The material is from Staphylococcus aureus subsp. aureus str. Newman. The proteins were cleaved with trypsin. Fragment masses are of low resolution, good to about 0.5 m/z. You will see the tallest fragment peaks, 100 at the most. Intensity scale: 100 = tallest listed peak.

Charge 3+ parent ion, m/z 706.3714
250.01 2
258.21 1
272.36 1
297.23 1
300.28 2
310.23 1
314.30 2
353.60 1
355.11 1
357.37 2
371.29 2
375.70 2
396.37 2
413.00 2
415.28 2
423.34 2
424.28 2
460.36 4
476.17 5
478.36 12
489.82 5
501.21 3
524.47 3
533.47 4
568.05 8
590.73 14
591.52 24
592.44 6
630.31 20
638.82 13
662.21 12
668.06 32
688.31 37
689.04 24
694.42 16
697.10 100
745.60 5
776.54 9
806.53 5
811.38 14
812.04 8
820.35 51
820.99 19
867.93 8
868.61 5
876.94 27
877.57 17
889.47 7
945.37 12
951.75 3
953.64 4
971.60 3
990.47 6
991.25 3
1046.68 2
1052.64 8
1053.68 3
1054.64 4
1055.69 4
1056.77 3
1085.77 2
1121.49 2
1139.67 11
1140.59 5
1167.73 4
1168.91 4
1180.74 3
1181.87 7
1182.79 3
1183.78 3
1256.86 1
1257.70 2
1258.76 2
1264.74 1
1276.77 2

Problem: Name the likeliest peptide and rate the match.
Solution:
- DLK(+8.01)LPEHHSYIISYNGSK(+8.01) - 99%

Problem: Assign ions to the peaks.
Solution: 460.36 [b4-H2O], 478.36 [b4], 489.82 [b8²⁺], 524.47 [b9-H2O²⁺], 533.47 [b9²⁺], 638.82 [y11²⁺], 668.06 [y17³⁺], 776.54 [y7], 811.38 [y14-H2O²⁺], 820.35 [y14²⁺], 867.93 [y15-H2O²⁺], 876.94 [y15²⁺], 889.47 [y8], 945.37 [y16²⁺], 1052.64 [y9], 1053.68 [y9 M+1], 1139.67 [y10], 1140.59 [y10 M+1], 1276.77 [y11]

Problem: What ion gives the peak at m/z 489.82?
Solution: The peak at m/z 489.82 is the ion b8²⁺, which here means the first 8 residues (DLKLPEHH), charge 2+.

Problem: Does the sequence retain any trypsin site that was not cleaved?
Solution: No, none.